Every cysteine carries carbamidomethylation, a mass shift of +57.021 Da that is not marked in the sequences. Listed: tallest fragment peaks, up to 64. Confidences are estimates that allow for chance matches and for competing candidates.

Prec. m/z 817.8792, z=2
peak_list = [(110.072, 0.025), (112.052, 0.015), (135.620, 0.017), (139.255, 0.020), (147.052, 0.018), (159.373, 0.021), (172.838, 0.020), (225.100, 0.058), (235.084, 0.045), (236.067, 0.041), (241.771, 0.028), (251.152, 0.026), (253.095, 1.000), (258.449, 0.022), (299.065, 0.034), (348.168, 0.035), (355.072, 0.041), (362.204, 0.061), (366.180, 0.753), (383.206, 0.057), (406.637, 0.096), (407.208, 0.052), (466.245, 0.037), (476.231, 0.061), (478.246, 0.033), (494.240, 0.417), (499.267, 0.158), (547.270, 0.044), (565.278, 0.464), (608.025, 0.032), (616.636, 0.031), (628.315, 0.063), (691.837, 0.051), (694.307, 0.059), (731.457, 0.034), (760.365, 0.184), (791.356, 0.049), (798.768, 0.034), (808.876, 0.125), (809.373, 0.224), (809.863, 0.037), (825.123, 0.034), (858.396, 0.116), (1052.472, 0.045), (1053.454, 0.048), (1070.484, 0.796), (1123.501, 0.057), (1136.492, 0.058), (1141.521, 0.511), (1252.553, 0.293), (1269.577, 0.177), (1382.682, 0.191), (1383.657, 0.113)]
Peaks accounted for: 362.20 [y3+ +NTK], 499.27 [y4+ +H], 628.32 [y5+ +E], 858.40 [y7+ +TE], 1070.48 [y9+ +PD], 1141.52 [y10+ +A], 1269.58 [y11+ +Q], 691.84 [y12++ +L], 760.37 [y13++ +H], 253.10 [b2+ +DH], 366.18 [b3+ +L], 494.24 [b4+ +Q], 565.28 [b5+ +A], 1136.49 [b10+], 694.31 [b12++ +HN], 1052.47 [y9-H2O+], 1053.45 [y9-NH3+], 1123.50 [y10-H2O+], 1252.55 [y11-NH3+], 235.08 [b2-H2O+], 348.17 [b3-H2O+], 476.23 [b4-H2O+], 547.27 [b5-H2O+], 225.10 [a2+], 466.25 [a4+], 808.88 [precursor-H2O++], 809.37 [precursor-NH3++], 251.15 [int HL], 110.07 [imm. H]
Best hit: DHLQAPDTEEHNTK - 99%
Source protein: Dynein axonemal assembly factor 11 (DNAAF11, Q86X45)
Order not shown by the fragments: P6-D7, T8-E9, T13-K14

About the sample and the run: The specimen is from Homo sapiens. The protease here was trypsin. Fragmentation was done with HCD.